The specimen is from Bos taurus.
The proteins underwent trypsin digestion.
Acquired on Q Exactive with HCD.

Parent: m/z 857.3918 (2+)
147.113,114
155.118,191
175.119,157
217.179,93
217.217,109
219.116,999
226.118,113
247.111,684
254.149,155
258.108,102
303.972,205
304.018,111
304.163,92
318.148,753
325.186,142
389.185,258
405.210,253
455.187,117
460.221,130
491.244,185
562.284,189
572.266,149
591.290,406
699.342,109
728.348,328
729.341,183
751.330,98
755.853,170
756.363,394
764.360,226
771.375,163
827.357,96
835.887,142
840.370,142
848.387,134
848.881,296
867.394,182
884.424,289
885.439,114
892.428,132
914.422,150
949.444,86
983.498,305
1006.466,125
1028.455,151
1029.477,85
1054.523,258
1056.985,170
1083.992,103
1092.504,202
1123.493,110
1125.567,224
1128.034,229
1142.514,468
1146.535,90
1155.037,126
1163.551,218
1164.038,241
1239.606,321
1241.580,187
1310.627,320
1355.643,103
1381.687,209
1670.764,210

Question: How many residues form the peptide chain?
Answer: The peptide has 14 residues.

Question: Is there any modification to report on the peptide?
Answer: No, nothing to report.

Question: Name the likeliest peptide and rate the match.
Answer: ADATNVNNWHWTER
Match probability: 0.99

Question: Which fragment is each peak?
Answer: 175.12: y1 | 258.11: b3 | 304.16: y2 | 405.21: y3 | 455.19: b5-18 | 572.27: b6 | 591.29: y4 | 728.35: y5 | 755.85: y12-17^2 | 764.36: y12^2 | 848.39: p-18^2 | 848.88: p-17^2 | 914.42: y6 | 1123.49: b10 | 1142.51: y8 | 1241.58: y9 | 1355.64: y10
Probable co-eluting peptide: M[Oxidation]VAAATNNLC[Carbamidomethyl]EAANAAVQGHASQEK (3+, m/z 858.07): 147.11: y1 | 247.11: b2 | 318.15: b3 | 389.19: b4 | 460.22: b5 | 491.24: y4 | 562.28: y5 | 699.34: y6 | 756.36: y7 | 884.42: y8 | 1054.52: y10 | 1125.57: y11 | 1239.61: y12 | 1381.69: y14 | 1670.76: y16